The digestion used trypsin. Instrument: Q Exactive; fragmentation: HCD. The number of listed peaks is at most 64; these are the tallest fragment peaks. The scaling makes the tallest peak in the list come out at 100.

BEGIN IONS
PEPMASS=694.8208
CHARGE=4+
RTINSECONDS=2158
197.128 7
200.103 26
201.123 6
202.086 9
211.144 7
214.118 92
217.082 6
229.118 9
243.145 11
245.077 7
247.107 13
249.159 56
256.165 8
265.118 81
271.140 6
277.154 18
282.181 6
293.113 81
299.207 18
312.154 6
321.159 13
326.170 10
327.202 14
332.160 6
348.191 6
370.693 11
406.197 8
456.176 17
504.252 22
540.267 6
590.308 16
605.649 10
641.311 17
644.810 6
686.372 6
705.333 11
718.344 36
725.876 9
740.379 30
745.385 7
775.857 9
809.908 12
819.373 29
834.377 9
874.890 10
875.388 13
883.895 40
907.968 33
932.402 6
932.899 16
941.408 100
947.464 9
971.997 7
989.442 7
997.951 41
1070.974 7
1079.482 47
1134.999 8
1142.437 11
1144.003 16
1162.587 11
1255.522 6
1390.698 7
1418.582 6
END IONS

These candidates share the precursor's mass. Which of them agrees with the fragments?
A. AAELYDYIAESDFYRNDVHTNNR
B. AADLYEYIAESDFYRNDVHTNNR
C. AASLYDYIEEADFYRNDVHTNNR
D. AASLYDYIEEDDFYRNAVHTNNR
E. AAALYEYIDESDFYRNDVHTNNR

Choose E, AAALYEYIDESDFYRNDVHTNNR. Series b and y, matched ions: 11 for A, 11 for B, 8 for C, 6 for D and 16 for E.

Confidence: 0.99
Peaks accounted for: 201.123 (ID-28 internal) | 214.118 (b_3) | 217.082 (ES internal) | 229.118 (ID internal) | 245.077 (DE internal) | 249.159 (LY-28 internal) | 256.165 (AAL internal) | 265.118 (YE-28 internal) | 277.154 (LY internal) | 293.113 (YE internal) | 299.207 (a_4) | 312.154 (y_5-18^2) | 321.159 (y_5^2) | 327.202 (b_4) | 348.191 (ALY internal) | 370.693 (y_6^2) | 406.197 (LYE internal) | 456.176 (YEY internal) | 504.252 (y_4) | 641.311 (y_5) | 644.810 (y_10^2) | 718.344 (y_11^2) | 740.379 (y_6) | 775.857 (y_12^2) | 819.373 (y_13^2) | 874.890 (y_14-18^2) | 875.388 (y_14-17^2) | 883.895 (y_14^2) | 932.402 (y_15-18^2) | 932.899 (y_15-17^2) | 941.408 (y_15^2) | 989.442 (y_16-17^2) | 997.951 (y_16^2) | 1070.974 (y_17-17^2) | 1079.482 (y_17^2) | 1134.999 (y_18-18^2) | 1144.003 (y_18^2)